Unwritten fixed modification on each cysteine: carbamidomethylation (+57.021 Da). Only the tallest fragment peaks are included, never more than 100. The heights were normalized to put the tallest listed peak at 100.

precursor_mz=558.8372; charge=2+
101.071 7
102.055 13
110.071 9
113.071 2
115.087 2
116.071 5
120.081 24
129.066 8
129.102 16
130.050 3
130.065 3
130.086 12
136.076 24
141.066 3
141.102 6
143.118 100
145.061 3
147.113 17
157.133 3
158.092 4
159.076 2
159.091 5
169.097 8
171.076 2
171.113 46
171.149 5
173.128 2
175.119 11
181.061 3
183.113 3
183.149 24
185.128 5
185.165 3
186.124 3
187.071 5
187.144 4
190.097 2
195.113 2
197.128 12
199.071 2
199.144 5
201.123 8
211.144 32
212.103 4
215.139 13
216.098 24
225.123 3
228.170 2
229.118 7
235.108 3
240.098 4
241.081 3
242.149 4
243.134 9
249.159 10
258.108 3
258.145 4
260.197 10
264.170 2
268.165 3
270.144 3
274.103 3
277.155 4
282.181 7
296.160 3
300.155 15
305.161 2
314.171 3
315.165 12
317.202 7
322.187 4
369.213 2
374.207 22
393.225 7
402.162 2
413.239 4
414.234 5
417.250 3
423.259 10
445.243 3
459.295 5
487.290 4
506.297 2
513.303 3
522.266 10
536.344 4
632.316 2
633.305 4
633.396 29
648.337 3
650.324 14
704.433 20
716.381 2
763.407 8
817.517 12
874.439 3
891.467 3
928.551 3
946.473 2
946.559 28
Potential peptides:
  AVELAPLYLK (almost certain)
Modified residues: none
Chemical formula: C54H89N11O14
Matched intensity: 64%
Bonds covered: 8 of 9
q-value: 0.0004
Protein: Bm9184, isoform f (Bm9184, A0A1I9G0S9)
Protein positions: 132-141
Observed mass: 1115.660 Da
Peaks accounted for: y1 (147.113); y2 (260.197); y3 (423.259); y4 (536.344); y5 (633.396); y5++ (317.202); y6 (704.433); y7 (817.517); y8 (946.559); b2 (171.113); b3 (300.155); b4 (413.239); y1-H2O (129.102); y1-NH3 (130.086); y8-H2O (928.551); a2 (143.118); int(AP-CO) (141.102); int(LA-CO) (157.133); int(AP) (169.097); int(PL-CO) (183.149); int(LA) (185.128); int(VE-CO) (201.123); int(PL) (211.144); int(EL-CO) (215.139); int(EL-H2O) (225.123); int(VE) (229.118); int(EL) (243.134); int(LY-CO) (249.159); int(LY) (277.155); int(LAP) (282.181); int(ELA-H2O) (296.160); int(ELA) (314.171); int(PLY) (374.207); int(APLY) (445.243); int(PLYL) (487.290); E immonium (102.055); Y immonium (136.076)

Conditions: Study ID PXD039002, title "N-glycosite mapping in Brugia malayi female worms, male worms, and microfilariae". Biological source: Brugia malayi. Sample details: material: microfilariae; time: microfilariae; treatment: PNGase F deglycosylation in 18O water; extract: total tryptic peptides (no enrichment). Enzyme used for proteolysis: trypsin. Peptides were fragmented with HCD and the spectra were recorded on Q Exactive.